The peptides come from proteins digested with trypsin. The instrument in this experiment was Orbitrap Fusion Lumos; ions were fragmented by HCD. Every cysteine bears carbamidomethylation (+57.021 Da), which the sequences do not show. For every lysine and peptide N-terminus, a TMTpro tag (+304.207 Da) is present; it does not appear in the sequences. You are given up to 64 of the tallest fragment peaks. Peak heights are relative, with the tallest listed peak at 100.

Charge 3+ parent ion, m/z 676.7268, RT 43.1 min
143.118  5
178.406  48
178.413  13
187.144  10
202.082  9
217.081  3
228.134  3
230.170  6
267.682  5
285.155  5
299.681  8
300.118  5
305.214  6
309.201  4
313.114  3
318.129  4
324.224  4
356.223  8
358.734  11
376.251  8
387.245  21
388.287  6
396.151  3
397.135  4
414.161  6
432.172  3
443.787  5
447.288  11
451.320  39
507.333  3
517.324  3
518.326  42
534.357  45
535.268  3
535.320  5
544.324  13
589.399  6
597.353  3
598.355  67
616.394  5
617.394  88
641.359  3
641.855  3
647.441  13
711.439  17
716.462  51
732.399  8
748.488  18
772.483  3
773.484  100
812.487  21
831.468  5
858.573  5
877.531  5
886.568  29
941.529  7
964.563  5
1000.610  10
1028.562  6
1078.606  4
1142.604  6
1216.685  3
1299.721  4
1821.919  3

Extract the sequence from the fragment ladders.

The precursor ion (m/z 676.7268, charge 3+) has a neutral mass of 2027.159 Da.

y series (read from the C-terminus; start 19.018, water plus a proton):
y1 451.320: +432.302 = K(+304.21)
y2 598.355: +147.035 = M(+15.99)
y3 711.439: +113.084 = L/I
y4 812.487: +101.048 = T
y5 941.529: +129.042 = E
y6 1028.562: +87.033 = S
y7 1142.604: +114.042 = N
What is left from the last y ion to MH+: 885.56 = a gap (residues unknown)

b ladder, read from the N-terminal end, beginning with a proton (1.007):
b1 376.251: +375.244 = A with the terminal +304.21
b2 447.288: +71.037 = A
b3 518.326: +71.038 = A
b4 617.394: +99.068 = V
b5 716.462: +99.068 = V
b6 773.484: +57.022 = G
b7 886.568: +113.084 = L/I
b8 1000.610: +114.042 = N
b10 1216.685: +216.075 = a gap that fits D + T, or E + S (order open)

Peptide: AAAVVGINSETIM[+15.9949]K | calculated mass: 2027.158 Da. Caveat: nothing in these steps tells L from I.

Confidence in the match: firm
Fragment ions: b6 773.48, b4 617.39, y2 598.36, b5 716.46, y2-CH4SO 534.36, b3 518.33, y1 451.32, b7 886.57, y4 812.49, y4-CH4SO 748.49, y3 711.44, y3-CH4SO 647.44, b2 447.29, b8 1000.61, NS internal 202.08, y3(2+) 356.22, y2(2+) 299.68, b1 376.25, y5 941.53, a4 589.40, y6 1028.56, y7 1142.60, whole tag 305.21, y6-CH4SO 964.56, a7 858.57, y5-CH4SO 877.53, GIN internal 285.16, SET-H2O internal 300.12, y2-CH4SO(2+) 267.68, y7-CH4SO 1078.61, b11-H2O 1299.72, SET internal 318.13, y3-CH4SO(2+) 324.22, b10 1216.69, IN internal 228.13, NSET internal 432.17, SE internal 217.08